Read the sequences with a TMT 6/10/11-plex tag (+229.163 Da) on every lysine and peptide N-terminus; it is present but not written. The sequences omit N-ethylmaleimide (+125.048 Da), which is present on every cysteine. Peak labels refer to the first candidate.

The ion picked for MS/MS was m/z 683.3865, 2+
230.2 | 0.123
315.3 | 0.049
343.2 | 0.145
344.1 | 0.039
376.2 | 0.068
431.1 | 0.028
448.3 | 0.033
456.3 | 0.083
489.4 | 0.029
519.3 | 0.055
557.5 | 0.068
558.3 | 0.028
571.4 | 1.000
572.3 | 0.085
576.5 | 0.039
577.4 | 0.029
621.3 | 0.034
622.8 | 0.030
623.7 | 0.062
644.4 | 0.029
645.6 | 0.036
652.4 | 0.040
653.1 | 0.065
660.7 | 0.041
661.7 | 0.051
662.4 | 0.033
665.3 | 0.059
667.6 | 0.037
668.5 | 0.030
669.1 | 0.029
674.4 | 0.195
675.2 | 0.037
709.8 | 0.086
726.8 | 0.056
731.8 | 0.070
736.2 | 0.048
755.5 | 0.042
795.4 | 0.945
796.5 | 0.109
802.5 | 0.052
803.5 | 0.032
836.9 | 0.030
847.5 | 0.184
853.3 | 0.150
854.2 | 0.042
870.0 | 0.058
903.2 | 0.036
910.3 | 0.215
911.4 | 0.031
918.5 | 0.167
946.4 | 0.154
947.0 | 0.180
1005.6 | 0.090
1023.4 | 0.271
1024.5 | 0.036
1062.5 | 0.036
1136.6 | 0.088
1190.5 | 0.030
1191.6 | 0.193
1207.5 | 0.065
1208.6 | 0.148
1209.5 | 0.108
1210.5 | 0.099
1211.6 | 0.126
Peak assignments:
519.3,y5+
795.4,y7+ +LY
910.3,y8+ +D
1023.4,y9+ +L
343.2,b1+ +L
456.3,b2+ +L
571.4,b3+ +D
847.5,b5+ +LY
918.5,b6+ +A
1005.6,b7+ +S
1062.5,b8+ +G
1191.6,b9+ +E
431.1,y4-NH3+
665.3,y6-NH3+
315.3,a1+
674.4,precursor-H2O++
572.3,b3+ 13C
796.5,y7+ 13C
911.4,y8+ 13C
1024.5,y9+ 13C
Possible sequences:
1. LLDLYASGER, 0.99
Calculated monoisotopic mass: 1364.7503 Da
Mass error: +6.0 ppm
Intensity explained: 59%
Backbone bonds with an ion: 8 of 9
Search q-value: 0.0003
From protein: Matrix remodeling-associated protein 8 (Mxra8, Q9DBV4)
Organism: Mus musculus
Measured neutral mass: 1364.758 Da
Order not fixed by the main ion series: L4-Y5

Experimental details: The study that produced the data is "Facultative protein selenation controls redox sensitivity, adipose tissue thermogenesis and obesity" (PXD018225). Organism: Mus musculus. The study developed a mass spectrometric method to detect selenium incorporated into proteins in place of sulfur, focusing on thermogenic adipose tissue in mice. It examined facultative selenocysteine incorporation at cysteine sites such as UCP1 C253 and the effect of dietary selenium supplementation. Tissue homogenized with TCEP and iodoacetamide or NEM alkylation, LysC/trypsin digestion, C18 SPE; nanoLC C18 180 min gradient, data-dependent MS/MS on Orbitrap (Fusion/Velos), some experiments with TMT SPS-MS3 quantitation. enzyme=trypsin. Instrument: LTQ Orbitrap Velos, CID. The fragment scans are low resolution (about ±0.5 m/z).